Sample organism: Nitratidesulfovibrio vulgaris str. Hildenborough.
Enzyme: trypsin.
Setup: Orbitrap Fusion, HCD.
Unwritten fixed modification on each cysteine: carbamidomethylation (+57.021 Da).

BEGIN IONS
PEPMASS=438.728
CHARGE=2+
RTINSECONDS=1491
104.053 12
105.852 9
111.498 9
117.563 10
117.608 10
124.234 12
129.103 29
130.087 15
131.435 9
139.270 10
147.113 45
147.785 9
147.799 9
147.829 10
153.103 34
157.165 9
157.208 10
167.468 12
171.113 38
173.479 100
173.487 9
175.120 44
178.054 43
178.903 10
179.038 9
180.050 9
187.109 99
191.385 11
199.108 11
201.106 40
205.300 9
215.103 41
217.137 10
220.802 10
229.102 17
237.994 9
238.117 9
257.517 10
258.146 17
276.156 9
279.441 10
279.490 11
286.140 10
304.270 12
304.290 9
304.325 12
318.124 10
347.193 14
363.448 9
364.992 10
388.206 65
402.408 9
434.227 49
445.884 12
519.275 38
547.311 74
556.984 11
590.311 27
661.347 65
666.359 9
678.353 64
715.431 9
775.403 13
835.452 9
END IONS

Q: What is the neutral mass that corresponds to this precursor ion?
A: In daltons, 875.441, from (m/z − 1.00728) × 2.

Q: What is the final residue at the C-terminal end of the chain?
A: Lysine, symbol K.

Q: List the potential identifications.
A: TPMISAEK (confidence 99%)

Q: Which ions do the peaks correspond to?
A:
547.31: y5
388.21: y7 2+
678.35: y6
434.23: y4
147.11: y1
171.11: a2
129.10: y1-H2O
258.15: y2-H2O
130.09: y1-NH3
347.19: y3
775.40: y7
104.05: imm M
199.11: b2
276.16: y2
Apparently also in the isolation window: DVAAAICR (2+), giving y1 175.12, b2 215.10, b3 286.14, y4 519.28, y5 590.31, y6 661.35